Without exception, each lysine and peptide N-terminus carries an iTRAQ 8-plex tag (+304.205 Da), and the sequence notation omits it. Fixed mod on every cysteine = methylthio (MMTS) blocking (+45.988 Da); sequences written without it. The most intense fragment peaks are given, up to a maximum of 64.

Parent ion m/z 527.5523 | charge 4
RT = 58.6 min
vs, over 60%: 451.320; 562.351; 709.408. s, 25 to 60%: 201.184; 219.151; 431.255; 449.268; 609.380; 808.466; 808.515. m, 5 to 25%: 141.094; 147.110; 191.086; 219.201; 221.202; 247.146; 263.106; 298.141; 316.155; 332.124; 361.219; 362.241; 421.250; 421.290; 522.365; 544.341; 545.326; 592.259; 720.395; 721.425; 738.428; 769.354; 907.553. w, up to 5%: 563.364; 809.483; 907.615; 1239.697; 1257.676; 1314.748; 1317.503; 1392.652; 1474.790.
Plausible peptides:
#1 GSIFVVFDSIESAK (secure, 99%)
Molecular formula: C83[13C]14H155N21[15N]2O28
Precursor mass error: -1.0 ppm
Bond coverage: 9 of 13
Source protein: Lupus La protein (SSB, P05455)
Protein positions: 152-165
Species: Homo sapiens
Measured neutral mass: 2106.180 Da
Peak assignments:
219.151 int FV-CO
247.146 int FV
362.241 b1
431.255 b2-H2O
449.268 b2
451.320 y1
522.365 y2
544.341 b3-H2O
562.351 b3
609.380 y3
709.408 b4
738.428 y4
907.553 b6

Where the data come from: Organism: Homo sapiens. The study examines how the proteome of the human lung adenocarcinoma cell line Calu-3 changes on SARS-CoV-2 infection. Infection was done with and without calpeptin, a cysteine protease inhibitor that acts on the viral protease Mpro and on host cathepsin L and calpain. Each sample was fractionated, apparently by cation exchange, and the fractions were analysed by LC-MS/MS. The proteins were cleaved with trypsin. Analysis was carried out on TripleTOF 5600.